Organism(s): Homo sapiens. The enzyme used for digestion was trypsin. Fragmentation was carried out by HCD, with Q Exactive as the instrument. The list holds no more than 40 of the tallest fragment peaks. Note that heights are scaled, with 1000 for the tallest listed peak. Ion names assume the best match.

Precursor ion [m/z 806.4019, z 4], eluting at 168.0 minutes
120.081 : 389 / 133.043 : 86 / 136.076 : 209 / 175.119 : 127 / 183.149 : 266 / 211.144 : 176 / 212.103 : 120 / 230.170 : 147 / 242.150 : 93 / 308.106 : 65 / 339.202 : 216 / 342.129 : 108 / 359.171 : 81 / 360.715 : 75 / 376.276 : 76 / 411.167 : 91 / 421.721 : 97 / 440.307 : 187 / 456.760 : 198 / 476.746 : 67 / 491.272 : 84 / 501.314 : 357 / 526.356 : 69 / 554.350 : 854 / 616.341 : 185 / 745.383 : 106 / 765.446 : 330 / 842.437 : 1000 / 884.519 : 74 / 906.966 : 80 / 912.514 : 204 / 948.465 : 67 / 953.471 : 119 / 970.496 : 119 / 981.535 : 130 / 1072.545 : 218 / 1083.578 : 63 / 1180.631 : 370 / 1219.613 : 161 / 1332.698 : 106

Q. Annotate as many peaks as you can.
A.
120.081 → imm F
133.043 → imm C(cam)
136.076 → imm Y
175.119 → y1
183.149 → int(PL-CO)
211.144 → int(PL)
212.103 → int(NP)
230.170 → whole tag
242.150 → int(LQ)
308.106 → int(FC[Carbamidomethyl])
339.202 → int(PLQ)
342.129 → int(PED)
359.171 → int(PNF)
421.721 → y7²⁺
440.307 → b2
476.746 → y8-H2O²⁺
501.314 → y4
526.356 → a3
554.350 → b3
616.341 → y5
745.383 → y6
765.446 → b5
842.437 → y7
884.519 → a6
912.514 → b6
953.471 → y8-NH3
970.496 → y8
1072.545 → b7
1083.578 → y9
1180.631 → y10
1219.613 → b8
1332.698 → b9

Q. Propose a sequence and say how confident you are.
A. [TMT6plex]-PLNPNFC[Carbamidomethyl]FLQC[Carbamidomethyl]TSAYPLQPEDVNLR
Estimated probability: 99%